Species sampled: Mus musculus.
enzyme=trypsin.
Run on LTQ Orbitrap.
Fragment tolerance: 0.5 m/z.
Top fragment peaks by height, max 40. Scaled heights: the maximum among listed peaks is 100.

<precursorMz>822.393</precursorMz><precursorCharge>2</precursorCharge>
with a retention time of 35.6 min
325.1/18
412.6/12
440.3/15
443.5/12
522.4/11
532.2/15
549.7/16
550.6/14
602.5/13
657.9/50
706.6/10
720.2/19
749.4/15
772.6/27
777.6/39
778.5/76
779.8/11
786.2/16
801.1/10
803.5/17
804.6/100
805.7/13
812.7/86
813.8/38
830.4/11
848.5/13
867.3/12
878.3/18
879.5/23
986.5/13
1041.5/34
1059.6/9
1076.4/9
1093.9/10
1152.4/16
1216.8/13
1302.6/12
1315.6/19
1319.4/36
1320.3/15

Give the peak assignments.
y7 778.5
y12++ 657.9
b12 1319.4
y8 879.5
y3 325.1
b12 13C 1320.3
b5-H2O 532.2
y4 440.3
b8-H2O 848.5
b12-NH3 1302.6
b10-NH3 1059.6
b10 1076.4

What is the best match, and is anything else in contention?
1) TPMYGSQTPLQDGSR[+6.0201] | 99%

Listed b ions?
b10 and b12.

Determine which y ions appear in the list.
y3, y4, y7, y8 and y12.

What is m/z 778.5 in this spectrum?
What appears at m/z 778.5 is y7, namely the last 7 residues (PLQDGSR), charge 1+.